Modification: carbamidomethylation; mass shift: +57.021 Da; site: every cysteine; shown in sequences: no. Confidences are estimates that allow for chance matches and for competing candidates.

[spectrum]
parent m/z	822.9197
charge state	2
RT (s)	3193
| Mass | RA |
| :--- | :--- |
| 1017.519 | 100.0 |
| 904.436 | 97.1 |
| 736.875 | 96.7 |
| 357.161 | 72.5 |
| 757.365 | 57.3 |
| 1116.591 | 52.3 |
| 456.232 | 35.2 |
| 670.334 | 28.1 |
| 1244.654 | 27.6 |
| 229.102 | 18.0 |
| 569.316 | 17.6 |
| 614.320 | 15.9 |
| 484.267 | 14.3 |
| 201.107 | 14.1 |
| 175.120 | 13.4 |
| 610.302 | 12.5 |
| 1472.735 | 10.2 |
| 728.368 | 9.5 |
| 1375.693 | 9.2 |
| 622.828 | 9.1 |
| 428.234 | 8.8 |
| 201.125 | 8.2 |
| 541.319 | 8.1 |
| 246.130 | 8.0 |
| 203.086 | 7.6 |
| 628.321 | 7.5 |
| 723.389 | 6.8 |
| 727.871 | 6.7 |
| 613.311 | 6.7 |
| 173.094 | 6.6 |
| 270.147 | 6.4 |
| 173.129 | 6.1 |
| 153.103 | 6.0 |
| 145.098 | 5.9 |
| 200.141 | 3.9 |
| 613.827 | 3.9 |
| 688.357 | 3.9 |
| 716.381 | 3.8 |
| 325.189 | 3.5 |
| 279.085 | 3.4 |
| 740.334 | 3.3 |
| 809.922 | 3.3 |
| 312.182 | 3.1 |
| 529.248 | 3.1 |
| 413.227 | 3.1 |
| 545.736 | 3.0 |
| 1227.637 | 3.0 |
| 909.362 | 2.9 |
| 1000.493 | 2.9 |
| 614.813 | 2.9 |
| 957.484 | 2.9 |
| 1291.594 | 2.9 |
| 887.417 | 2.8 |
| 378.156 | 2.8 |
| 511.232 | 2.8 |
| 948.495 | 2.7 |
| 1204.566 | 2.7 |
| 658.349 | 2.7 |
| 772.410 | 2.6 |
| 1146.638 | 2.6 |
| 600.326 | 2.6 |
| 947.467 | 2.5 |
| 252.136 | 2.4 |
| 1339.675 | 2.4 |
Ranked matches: {"TAPMQVLFSGEATHR": "99%"}
Modifications: none | Molecular formula: C71H113N21O22S | Calculated mass: 1643.8090 Da | Bond coverage: 13 of 14 | Residues the ladder does not order: T1-A2
Ions assigned: 145.098 -> a2, 173.094 -> b2, 175.120 -> y1, 201.107 -> internal PM-CO, 229.102 -> internal PM, 252.136 -> b3-H2O, 270.147 -> b3, 312.182 -> y2, 357.161 -> internal PMQ, 413.227 -> y3, 456.232 -> internal PMQV, 484.267 -> y4, 529.248 -> b5, 569.316 -> internal PMQVL, 600.326 -> a6, 610.302 -> b6-H2O, 613.311 -> y5, 613.827 -> y11-H2O++, 614.320 -> y11-NH3++, 622.828 -> y11++, 628.321 -> b6, 670.334 -> y6, 723.389 -> b7-H2O, 727.871 -> y13-H2O++, 728.368 -> y13-NH3++, 736.875 -> y13++, 740.334 -> y7-NH3, 757.365 -> y7, 887.417 -> y8-NH3, 904.436 -> y8, 1000.493 -> y9-NH3, 1017.519 -> y9, 1116.591 -> y10, 1244.654 -> y11, 1375.693 -> y12, 1472.735 -> y13

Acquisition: The biological source of the sample is Homo sapiens. Cleaved with trypsin. Ions fragmented via HCD.